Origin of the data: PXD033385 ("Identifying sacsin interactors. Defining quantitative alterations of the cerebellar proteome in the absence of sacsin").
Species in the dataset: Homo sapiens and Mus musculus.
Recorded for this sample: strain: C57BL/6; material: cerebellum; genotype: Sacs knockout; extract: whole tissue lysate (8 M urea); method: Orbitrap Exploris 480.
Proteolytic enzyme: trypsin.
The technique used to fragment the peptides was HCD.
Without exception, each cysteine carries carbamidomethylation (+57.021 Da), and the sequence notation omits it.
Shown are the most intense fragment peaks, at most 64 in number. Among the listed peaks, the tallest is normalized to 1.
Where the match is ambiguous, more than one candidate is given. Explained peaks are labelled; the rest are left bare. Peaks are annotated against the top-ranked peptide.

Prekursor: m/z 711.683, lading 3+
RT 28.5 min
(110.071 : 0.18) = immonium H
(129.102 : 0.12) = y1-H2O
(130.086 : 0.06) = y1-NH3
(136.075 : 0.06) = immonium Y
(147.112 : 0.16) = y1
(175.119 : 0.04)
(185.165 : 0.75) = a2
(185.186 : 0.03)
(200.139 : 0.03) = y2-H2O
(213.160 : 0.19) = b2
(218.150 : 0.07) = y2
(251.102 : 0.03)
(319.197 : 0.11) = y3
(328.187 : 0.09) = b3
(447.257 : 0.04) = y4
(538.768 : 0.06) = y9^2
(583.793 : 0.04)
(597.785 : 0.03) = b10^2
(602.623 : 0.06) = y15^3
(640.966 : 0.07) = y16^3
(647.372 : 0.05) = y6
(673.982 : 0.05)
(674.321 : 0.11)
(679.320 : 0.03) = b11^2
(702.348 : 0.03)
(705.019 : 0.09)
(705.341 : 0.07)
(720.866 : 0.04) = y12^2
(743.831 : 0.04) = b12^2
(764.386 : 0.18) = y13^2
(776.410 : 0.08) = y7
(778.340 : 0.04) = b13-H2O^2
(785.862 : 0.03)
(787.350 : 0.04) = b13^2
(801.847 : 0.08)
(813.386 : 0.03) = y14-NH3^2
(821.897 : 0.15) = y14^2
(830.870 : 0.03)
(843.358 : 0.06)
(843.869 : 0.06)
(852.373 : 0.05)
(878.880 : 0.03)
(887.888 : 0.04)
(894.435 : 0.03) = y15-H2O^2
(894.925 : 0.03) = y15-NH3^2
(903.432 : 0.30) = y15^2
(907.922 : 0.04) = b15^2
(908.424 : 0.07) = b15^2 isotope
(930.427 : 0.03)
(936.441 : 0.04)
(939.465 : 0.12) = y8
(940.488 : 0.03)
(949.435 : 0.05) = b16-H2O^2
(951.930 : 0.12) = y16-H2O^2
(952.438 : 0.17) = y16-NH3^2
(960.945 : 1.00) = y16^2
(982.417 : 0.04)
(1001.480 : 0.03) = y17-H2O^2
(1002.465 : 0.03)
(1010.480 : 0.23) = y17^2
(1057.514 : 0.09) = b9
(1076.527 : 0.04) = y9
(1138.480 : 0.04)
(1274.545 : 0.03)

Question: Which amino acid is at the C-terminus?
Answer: Lysine (K)

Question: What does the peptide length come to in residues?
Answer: The peptide is 18 residues long.

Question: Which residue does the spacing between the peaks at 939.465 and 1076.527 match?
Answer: Observed 137.062, residue mass 137.059, matched to histidine (H).

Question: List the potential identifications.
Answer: LVDYDSARHHYESLQTAK
Confidence in the match: 99%